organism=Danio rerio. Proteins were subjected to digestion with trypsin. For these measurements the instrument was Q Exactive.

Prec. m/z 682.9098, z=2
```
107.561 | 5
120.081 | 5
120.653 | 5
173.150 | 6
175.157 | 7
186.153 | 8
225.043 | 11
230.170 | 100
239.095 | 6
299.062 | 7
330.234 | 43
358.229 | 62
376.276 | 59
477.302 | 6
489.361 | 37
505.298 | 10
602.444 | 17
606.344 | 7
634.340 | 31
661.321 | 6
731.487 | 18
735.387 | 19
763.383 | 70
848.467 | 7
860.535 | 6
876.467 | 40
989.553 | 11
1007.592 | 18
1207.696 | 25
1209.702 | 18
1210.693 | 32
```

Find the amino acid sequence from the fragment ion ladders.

The neutral mass calculated from the precursor m/z 682.9098 and charge 2+ is 1363.805 Da.

y ions: C-terminus first, starting mass water plus a proton (19.018):
y1 376.276: +357.258 = K(+229.16)
y2 489.361: +113.085 = L/I
y3 602.444: +113.083 = L/I
y4 731.487: +129.043 = E
y5 860.535: +129.048 = E
y6 1007.592: +147.057 = F
MH+ exceeds the last y ion by 357.22, corresponding to Q with the terminal +229.16

b ions read from the N-terminal end; the starting point is a proton (1.007):
b1 358.229: +357.222 = Q with the terminal +229.16
b2 505.298: +147.069 = F
b3 634.340: +129.042 = E
b4 763.383: +129.043 = E
b5 876.467: +113.084 = L/I
b6 989.553: +113.086 = L/I
From the final b ion to the full peptide (MH+, water subtracted): 357.25 = K(+229.16)

The matched sequence, [TMT6plex]-QFEEILK[TMT6plex], has a theoretical mass of 1363.812 Da. The masses do not tell L from I, so that choice is not read from the ladders.

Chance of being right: 0.99
Fragment matches: 376.276 = y1 | 489.361 = y2 | 602.444 = y3 | 731.487 = y4 | 860.535 = y5 | 1007.592 = y6 | 358.229 = b1 | 505.298 = b2 | 634.340 = b3 | 763.383 = b4 | 876.467 = b5 | 989.553 = b6 | 330.234 = a1 | 477.302 = a2 | 606.344 = a3 | 735.387 = a4 | 848.467 = a5 | 120.081 = Imm-F | 230.170 = cleaved tag